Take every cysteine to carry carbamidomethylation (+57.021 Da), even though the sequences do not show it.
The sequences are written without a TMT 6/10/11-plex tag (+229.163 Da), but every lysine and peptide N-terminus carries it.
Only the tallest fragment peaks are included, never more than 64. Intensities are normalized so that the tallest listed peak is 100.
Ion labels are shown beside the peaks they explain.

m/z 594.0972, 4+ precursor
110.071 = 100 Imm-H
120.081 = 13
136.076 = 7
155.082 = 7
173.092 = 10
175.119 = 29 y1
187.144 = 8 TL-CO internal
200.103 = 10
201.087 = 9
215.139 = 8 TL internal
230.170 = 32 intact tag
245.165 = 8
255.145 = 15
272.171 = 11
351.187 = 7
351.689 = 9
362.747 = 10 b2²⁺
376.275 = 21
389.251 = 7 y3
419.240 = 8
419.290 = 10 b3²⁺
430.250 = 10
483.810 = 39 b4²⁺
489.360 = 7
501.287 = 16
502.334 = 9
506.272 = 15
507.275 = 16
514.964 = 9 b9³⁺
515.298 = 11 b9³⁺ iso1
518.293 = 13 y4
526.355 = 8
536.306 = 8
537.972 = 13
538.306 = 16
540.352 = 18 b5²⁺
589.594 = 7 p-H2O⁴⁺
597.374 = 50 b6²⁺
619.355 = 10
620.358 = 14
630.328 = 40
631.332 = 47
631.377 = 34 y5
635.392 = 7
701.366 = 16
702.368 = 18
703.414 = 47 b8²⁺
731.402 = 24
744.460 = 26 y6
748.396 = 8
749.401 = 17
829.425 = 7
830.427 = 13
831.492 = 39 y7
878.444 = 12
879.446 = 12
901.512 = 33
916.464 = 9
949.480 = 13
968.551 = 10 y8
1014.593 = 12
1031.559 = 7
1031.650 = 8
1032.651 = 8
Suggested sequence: KHLEINPDHSIIETLR
Estimated confidence: 99%
Close rivals: nothing close
Modifications: only the fixed ones
Molecular formula: C100[13C]8H179N27[15N]2O30
Calculated mass: 2372.3582 Da
Precursor mass error: +0.6 ppm
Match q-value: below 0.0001
Taxon: Mus musculus
Measured neutral mass: 2372.360 Da
Probably mixed in: AEAEAQAEELSFPR [z=3] - 272.171 = y2, 419.240 = y3, 430.250 = b2, 501.287 = b3, 506.272 = y4, 619.355 = y5, 630.328 = b4, 701.366 = b5, 748.396 = y6, 829.425 = b6

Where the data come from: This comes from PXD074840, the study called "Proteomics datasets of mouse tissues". Sample from Mus musculus. Conditions of this sample: strain: C57BL/6N; sex: male and female mixed in TMT set. Cleaved with trypsin. Peptides were fragmented with HCD and the spectra were recorded on Orbitrap Exploris 240.